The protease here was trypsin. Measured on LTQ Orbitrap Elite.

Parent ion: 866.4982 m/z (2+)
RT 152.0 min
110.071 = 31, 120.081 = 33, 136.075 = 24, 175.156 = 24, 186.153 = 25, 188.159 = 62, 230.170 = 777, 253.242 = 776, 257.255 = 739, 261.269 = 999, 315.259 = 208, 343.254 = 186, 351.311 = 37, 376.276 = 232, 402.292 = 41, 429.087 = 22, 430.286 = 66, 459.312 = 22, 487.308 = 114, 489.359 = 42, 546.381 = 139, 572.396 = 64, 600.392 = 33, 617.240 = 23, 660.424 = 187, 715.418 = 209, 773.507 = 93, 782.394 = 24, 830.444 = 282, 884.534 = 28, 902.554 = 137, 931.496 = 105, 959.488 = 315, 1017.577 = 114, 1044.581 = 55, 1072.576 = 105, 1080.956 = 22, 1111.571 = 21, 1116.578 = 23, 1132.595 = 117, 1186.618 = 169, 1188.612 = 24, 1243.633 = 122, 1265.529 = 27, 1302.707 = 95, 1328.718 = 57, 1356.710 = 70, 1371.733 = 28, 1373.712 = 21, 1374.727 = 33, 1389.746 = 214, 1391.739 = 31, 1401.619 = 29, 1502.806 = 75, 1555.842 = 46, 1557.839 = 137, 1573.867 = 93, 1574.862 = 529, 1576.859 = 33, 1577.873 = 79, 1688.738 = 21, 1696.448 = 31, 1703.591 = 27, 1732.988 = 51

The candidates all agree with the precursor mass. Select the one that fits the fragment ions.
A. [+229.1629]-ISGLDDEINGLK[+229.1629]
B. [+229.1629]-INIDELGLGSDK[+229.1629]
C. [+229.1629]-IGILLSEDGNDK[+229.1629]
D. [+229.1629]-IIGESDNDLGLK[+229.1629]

Answer: A
How many b and y ions does each candidate match? 21 for A, 4 for B, 4 for C and 8 for D.

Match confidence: 99%
Assigned peaks: 230.170 cleaved tag | 959.488 b7+ | 830.444 b6+ | 376.276 y1+ | 1389.746 y11+ | 715.418 b5+ | 315.259 a1+ | 660.424 y4+ | 343.254 b1+ | 1186.618 b9+ | 546.381 y3+ | 902.554 y6+ | 1243.633 b10+ | 1132.595 y8+ | 487.308 b3+ | 1017.577 y7+ | 931.496 a7+ | 1072.576 b8+ | 1302.707 y10+ | 773.507 y5+ | 1356.710 b11+ | 430.286 b2+ | 572.396 a4+ | 1328.718 a11+ | 1044.581 a8+ | 489.359 y2+ | 402.292 a2+ | 600.392 b4+ | 1371.733 y11-H2O+ | 884.534 y6-H2O+ | 459.312 a3+